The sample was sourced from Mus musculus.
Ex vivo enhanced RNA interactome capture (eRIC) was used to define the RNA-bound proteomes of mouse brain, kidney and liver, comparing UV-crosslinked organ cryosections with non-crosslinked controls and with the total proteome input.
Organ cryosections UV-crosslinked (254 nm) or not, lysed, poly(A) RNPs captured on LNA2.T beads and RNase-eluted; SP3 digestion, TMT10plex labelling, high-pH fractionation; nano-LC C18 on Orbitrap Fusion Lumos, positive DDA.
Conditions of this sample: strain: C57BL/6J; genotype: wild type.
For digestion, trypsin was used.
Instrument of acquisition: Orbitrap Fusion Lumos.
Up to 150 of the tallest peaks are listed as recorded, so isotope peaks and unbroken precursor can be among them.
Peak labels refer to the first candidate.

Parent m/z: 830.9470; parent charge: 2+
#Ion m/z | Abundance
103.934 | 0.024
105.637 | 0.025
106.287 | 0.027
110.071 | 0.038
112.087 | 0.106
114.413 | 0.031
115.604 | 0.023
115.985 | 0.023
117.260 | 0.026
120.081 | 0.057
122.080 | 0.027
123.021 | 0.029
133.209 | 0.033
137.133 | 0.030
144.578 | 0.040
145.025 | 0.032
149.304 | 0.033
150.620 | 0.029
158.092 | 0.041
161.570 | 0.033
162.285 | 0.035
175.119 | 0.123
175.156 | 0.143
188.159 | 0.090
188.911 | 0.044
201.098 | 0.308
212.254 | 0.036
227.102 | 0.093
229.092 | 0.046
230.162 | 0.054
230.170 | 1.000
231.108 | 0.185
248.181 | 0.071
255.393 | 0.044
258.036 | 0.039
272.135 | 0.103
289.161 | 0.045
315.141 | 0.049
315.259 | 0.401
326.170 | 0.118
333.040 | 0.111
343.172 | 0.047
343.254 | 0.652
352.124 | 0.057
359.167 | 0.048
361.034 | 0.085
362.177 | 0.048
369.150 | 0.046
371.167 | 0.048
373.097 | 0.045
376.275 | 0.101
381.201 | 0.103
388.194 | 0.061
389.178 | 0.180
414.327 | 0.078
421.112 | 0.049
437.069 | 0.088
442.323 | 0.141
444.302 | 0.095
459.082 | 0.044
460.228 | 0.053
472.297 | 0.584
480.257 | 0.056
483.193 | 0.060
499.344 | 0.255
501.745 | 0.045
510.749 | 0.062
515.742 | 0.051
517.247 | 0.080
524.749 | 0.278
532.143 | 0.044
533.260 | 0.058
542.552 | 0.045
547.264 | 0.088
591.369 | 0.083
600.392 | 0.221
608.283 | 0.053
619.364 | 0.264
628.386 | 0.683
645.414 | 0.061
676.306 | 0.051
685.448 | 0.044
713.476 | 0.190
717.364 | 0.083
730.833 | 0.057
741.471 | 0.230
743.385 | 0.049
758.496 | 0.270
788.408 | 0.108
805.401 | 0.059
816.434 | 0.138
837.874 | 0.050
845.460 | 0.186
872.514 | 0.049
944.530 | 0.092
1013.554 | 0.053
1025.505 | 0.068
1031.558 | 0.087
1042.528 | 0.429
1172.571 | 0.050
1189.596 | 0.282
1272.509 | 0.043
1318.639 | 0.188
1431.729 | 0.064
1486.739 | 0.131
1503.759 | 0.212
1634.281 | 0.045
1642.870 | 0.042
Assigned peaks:
230.170  tag ion
343.254  b1+
472.297  b2+
1042.528  y9+
315.259  a1+
1189.596  y10+
619.364  b3+
1318.639  y11+
845.460  b5+
816.434  y7+
175.119  y1+
326.170  internal PEV
112.087  Imm-R-NH3
272.135  y2-NH3+
444.302  a2+
944.530  b6+
1031.558  b7+
591.369  a3+
717.364  y6+
517.247  y4+
1025.505  y9-NH3+
120.081  Imm-F
1013.554  b7-H2O+
1172.571  y10-NH3+
289.161  y2+
158.092  y1-NH3+
Peptide candidates:
* (+229.16)-LEFPEVSINNNR, 99%
Modified residues: a TMT 6/10/11-plex tag on the N-terminus
Chemical formula: C70[13C]4H118N19[15N]O23
Calculated monoisotopic mass: 1659.8783 Da
Matched intensity: 44%
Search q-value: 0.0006
Species: Mus musculus
Measured neutral mass: 1659.879 Da